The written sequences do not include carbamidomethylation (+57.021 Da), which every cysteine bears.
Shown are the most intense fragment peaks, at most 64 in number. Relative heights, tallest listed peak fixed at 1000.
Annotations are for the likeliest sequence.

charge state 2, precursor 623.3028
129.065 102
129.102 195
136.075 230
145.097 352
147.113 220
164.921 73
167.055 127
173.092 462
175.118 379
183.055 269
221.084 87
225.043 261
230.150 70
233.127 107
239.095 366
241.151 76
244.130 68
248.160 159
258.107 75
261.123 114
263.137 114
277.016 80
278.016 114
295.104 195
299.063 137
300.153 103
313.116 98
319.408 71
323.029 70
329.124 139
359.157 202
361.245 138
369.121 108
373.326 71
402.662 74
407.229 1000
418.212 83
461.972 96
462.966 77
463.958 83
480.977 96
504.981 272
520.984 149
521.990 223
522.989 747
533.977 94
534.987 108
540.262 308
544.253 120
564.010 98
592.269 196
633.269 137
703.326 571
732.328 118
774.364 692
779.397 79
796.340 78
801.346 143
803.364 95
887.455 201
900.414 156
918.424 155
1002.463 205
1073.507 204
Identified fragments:
| m/z | ion |
|---|---|
| 175.118 | y1 |
| 540.262 | y5 |
| 703.326 | y6 |
| 774.364 | y7 |
| 887.455 | y8 |
| 1002.463 | y9 |
| 1073.507 | y10 |
| 173.092 | b2 |
| 244.130 | b3 |
| 359.157 | b4 |
| 145.097 | a2 |
| 258.107 | internal AAD |
| 300.153 | internal ADL |
| 136.075 | imm(Y) |
Proposed peptides:
* TAADLAYGNGHR [almost certain, 99%]
Mods: none | Theoretical neutral mass: 1244.5898 Da | Mass error: +1.0 ppm | Matched intensity: 34% | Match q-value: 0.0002 | Order taken from the database: T1-A2, G8-H11

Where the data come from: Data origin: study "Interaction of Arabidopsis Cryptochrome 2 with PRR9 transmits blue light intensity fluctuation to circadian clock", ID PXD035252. Sample source (organism): Arabidopsis thaliana. Two-week-old PRR9:PRR9-GFP seedlings, 5 h blue light; GFP-Trap immunoprecipitation, on-bead trypsin digestion; 20 cm EASY-Spray C18 nanoLC, 75 min gradient; Orbitrap Fusion Lumos DDA with HCD; Proteome Discoverer 2.4 with phosphorylation as variable modification. Experimental condition: genotype: PRR9:PRR9-GFP transgenic; material: seedlings; treatment: blue light 40 µmol m-2 s-1; time: 5 h blue light from ZT0 (ZT5); medium: MS medium with 3% sucrose; extract: GFP-Trap immunoprecipitation of PRR9-GFP, on-bead trypsin digest. Digest: trypsin. Spectra from Orbitrap Fusion Lumos, fragmentation method HCD.